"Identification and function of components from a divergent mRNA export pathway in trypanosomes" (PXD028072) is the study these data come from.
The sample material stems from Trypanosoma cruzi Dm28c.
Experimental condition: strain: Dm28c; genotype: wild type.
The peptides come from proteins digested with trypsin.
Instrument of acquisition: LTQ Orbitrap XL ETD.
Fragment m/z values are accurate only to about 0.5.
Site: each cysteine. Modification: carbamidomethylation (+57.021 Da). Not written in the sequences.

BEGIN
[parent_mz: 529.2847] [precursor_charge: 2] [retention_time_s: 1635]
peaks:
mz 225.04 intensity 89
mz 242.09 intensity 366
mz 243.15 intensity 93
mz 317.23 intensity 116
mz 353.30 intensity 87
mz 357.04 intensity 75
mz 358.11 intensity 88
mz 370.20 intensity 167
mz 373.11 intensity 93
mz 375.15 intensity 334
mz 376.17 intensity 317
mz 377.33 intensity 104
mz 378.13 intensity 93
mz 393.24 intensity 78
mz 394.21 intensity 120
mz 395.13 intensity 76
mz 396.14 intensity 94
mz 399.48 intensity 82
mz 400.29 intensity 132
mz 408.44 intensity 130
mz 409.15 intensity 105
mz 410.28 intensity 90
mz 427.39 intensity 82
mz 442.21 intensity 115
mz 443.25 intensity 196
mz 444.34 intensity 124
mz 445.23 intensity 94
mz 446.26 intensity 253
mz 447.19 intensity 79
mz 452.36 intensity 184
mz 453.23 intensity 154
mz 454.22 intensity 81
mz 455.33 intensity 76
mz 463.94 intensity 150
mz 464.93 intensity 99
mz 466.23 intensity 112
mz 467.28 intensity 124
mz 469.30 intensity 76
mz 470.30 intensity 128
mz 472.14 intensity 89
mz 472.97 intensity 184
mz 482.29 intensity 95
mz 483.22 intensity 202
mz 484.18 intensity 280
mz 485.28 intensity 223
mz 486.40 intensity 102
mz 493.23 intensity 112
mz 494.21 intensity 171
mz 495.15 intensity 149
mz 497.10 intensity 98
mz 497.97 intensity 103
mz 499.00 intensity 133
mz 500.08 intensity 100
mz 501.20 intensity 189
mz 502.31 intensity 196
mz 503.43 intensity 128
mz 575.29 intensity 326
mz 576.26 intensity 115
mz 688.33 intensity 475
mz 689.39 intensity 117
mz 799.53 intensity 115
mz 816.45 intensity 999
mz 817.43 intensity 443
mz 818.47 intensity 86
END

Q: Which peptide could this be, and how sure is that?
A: LQQLEEAAR (99%)

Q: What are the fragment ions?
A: 225.04: b2-NH3, 242.09: b2, 317.23: y3, 370.20: b3, 446.26: y4, 447.19: y4 13C, 466.23: b4-NH3, 483.22: b4, 575.29: y5, 576.26: y5 13C, 688.33: y6, 689.39: y6 13C, 816.45: y7, 817.43: y7 13C

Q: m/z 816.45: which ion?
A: m/z 816.45 is due to y7, that is, the last 7 residues (QLEEAAR), charge 1+.

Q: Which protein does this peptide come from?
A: Uncharacterized protein (TCDM_04668, V5BG30), residues 39 to 47.